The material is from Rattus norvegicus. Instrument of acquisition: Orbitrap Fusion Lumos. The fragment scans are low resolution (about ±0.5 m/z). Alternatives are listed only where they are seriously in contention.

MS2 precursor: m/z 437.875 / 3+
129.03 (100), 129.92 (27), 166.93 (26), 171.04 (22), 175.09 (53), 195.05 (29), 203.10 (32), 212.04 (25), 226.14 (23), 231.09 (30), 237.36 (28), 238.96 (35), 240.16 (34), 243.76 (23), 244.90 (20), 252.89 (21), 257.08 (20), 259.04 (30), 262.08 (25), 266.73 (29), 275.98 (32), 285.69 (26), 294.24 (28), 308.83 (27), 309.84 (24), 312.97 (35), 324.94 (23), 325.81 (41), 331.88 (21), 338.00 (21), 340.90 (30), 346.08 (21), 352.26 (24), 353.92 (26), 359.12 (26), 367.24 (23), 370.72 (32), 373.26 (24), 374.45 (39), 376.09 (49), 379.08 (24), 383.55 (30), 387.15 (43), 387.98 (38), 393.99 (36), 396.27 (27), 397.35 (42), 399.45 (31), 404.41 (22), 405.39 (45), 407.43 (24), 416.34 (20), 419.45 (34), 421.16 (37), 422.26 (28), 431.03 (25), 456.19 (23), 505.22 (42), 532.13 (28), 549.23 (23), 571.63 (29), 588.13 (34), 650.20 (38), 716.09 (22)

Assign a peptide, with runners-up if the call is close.
KQFQQM[Oxidation]ENSR (near certain)

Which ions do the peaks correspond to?
- 129.03: b2^2
- 175.09: y1
- 257.08: b2
- 262.08: y2
- 266.73: b4^2
- 359.12: y3-NH3
- 376.09: y3
- 505.22: y4
- 532.13: b4

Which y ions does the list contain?
y1, y2, y3 and y4.